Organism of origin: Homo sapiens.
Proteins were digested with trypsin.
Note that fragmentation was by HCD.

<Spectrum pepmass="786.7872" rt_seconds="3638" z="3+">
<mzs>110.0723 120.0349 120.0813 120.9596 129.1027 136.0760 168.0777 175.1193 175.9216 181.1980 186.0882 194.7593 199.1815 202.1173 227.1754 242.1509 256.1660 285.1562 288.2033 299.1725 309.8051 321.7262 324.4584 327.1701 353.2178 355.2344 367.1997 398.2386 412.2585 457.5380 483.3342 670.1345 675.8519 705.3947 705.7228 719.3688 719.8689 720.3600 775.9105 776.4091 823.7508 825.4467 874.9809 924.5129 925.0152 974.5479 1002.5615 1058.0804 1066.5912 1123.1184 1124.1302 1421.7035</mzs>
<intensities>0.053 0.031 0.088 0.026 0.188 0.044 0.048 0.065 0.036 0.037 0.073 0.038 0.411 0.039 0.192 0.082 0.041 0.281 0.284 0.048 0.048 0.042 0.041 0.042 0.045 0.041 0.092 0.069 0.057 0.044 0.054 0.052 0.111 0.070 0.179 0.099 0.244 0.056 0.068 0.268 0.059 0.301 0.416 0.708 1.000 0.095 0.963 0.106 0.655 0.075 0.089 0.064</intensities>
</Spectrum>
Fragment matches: 175.12 [y1 +R], 288.20 [y2 +L], 675.85 [y11(2+)], 719.37 [y12(2+) +S], 775.91 [y13(2+) +L], 825.45 [y14(2+) +V], 874.98 [y15(2+) +V], 924.51 [y16(2+) +V], 1002.56 [y18(2+) +GV], 1066.59 [y19(2+) +Q], 1123.12 [y20(2+) +L], 227.18 [b2 +IL], 355.23 [b3 +Q], 412.26 [b4 +G], 1058.08 [y19-NH3(2+)], 199.18 [a2], 186.09 [int QG], 242.15 [int LQ], 256.17 [int GVV], 285.16 [int QGV], 299.17 [int LQG], 398.24 [int LQGV], 120.08 [imm. F], 925.02 [y16(2+)+i]
Candidate sequences: {"ILQGVVVVLSGFQNPFRSELR": 0.99}
Molecular formula: C108H176N30O29
Precursor error: +7.6 ppm
Bond coverage: 12 of 20
Protein's organism: Homo sapiens
Measured neutral mass: 2357.340 Da
Order not shown by the fragments: G11-E19